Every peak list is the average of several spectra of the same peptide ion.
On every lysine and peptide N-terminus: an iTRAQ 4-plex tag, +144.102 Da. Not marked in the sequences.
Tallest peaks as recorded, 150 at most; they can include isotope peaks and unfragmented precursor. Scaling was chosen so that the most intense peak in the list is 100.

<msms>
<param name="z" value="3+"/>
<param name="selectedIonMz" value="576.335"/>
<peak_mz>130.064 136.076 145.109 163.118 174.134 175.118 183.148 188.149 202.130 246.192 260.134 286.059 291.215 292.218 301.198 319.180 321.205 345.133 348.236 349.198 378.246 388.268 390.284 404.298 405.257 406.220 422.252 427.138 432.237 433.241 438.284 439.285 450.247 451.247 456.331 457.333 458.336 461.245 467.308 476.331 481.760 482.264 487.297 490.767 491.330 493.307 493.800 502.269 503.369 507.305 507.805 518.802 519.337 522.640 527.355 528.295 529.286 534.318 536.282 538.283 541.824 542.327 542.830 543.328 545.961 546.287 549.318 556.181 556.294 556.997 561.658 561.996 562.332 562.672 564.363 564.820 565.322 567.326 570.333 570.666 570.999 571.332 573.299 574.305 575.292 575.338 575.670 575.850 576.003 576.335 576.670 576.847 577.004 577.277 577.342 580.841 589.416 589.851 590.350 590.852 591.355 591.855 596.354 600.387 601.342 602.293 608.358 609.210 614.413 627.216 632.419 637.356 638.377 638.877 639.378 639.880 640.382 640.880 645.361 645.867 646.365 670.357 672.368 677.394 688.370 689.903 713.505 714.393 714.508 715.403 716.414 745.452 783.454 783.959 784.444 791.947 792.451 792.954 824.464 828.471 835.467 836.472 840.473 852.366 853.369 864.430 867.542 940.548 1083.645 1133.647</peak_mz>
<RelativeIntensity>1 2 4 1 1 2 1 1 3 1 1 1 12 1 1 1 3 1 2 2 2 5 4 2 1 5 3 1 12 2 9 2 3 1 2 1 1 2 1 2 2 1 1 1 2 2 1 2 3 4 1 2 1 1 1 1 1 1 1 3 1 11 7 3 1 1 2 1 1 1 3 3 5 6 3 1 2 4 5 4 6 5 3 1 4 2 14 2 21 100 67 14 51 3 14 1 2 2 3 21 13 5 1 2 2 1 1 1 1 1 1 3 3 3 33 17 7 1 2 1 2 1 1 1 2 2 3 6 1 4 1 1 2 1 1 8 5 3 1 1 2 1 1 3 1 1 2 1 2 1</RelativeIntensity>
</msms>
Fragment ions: intact tag (145.109); a1 (174.134); b1 (202.130); y1 (291.215); y1 iso1 (292.218); a2 (321.205); b2 (349.198); a3 (422.252); b3-H2O (432.237); b3-H2O iso1 (433.241); y2 (438.284); y2 iso1 (439.285); b3 (450.247); b3 iso1 (451.247); int PPK (467.308); y5++ (493.800); b7++ (507.305); b7++ iso1 (507.805); b4-H2O (529.286); y6++ (542.327); y6++ iso1 (542.830); y6++ iso2 (543.328); y3-H2O (549.318); int PPPK (564.363); y3 (567.326); prec-H2O+++ (570.333); prec-H2O+++ iso1 (570.666); prec-H2O+++ iso2 (570.999); prec-H2O+++ iso3 (571.332); prec+++ (576.335); prec+++ iso1 (576.670); prec+++ iso2 (577.004); prec+++ iso3 (577.342); b8++ (580.841); y7++ (590.852); y7++ iso1 (591.355); y7++ iso2 (591.855); y8++ (639.378); y8++ iso1 (639.880); y8++ iso2 (640.382); y8++ iso3 (640.880); b9++ (645.361); b9++ iso1 (645.867); int PKFE (646.365); y9++ (689.903); y4 (714.393); y4 iso1 (715.403); y4 iso2 (716.414); int PPPKFE (840.473); y6 (1083.645)
Assignment: GFTPPPKFEFK
Confidence in the match: almost certain
Alternatives: none
Modifications: only the fixed ones; Molecular formula: C77[13C]9H127N16[15N]3O18; Intensity explained: 67%; Backbone bonds with an ion: 10 of 10; Order not shown by the fragments: none

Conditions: The analysed material came from Plasmodium falciparum. Fragmentation method: HCD.